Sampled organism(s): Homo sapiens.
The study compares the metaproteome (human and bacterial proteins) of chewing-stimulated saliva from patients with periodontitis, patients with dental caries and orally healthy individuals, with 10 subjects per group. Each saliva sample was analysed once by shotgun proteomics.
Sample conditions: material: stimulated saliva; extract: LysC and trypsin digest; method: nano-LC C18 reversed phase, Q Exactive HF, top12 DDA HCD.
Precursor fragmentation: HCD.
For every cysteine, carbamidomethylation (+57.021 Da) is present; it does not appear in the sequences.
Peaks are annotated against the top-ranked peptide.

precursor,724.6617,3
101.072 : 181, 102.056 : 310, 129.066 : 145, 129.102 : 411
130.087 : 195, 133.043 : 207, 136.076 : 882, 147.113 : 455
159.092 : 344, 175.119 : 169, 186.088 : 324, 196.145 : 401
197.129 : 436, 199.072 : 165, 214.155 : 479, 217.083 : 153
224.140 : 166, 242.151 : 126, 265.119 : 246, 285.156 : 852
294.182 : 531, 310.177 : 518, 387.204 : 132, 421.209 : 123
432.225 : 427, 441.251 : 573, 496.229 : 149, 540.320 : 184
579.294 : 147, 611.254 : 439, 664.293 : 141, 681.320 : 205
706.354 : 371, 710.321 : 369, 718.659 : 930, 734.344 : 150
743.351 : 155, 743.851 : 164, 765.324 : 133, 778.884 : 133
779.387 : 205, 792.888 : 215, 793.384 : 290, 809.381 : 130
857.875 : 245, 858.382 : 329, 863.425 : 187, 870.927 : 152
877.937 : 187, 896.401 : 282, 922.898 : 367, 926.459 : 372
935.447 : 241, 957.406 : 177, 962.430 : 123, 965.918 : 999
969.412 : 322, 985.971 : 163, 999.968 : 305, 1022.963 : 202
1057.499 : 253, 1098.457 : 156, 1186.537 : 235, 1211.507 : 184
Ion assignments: y1 +K 147.113 | y2 +Y 310.177 | y5 +NQE 681.320 | y6 +Q 809.381 | y7 +C 969.412 | y8 +E 1098.457 | y13²⁺ 857.875 | y15²⁺ +SE 965.918 | b2 +QL 242.151 | y1-H2O 129.102 | y1-NH3 130.087 | y3-H2O 421.209 | y5-NH3 664.293 | y15-NH3²⁺ 957.406 | b2-H2O 224.140 | b8-NH3 926.459 | b9-NH3 1057.499 | b10-NH3 1186.537 | b14-H2O²⁺ 858.382 | b15-H2O²⁺ 922.898 | a1 101.072 | a2 214.155 | parent-H2O³⁺ 718.659 | internal SE-H2O 199.072 | internal SE 217.083 | imm(E) 102.056 | imm(C(cam)) 133.043 | imm(Y) 136.076
Sequence: QLSELRSEMECQNQEYK (prob. 0.99)
Monoisotopic mass: 2170.9623 Da
Matched intensity: 49%
Backbone bonds with an ion: 8 of 16
Measured neutral mass: 2170.963 Da